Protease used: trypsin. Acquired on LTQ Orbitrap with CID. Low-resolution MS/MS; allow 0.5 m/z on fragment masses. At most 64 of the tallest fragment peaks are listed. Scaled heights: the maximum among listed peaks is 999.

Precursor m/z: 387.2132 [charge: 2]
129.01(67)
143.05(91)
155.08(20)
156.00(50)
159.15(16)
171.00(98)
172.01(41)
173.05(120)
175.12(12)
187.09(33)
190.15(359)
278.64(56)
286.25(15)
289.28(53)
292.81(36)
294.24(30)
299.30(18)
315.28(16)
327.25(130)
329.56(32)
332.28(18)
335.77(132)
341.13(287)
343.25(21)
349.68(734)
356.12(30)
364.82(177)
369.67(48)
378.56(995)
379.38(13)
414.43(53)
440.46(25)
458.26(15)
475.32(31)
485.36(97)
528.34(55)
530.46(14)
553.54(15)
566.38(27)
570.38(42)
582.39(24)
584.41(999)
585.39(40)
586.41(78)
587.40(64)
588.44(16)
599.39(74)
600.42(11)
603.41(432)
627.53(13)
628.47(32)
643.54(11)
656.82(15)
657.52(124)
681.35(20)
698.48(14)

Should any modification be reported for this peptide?
No, there is none to report.

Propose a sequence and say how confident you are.
GLKDAVNG (secure, 99%)

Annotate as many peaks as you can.
143.05 → a2
171.00 → b2
173.05 → y2-NH3
190.15 → y2
289.28 → y3
343.25 → y4-NH3
349.68 → b7(2+) or y7-H2O(2+)
378.56 → p-H2O(2+)
414.43 → b4
475.32 → y5
485.36 → b5
566.38 → b6-H2O
584.41 → b6
586.41 → y6-NH3
603.41 → y6
681.35 → b7-NH3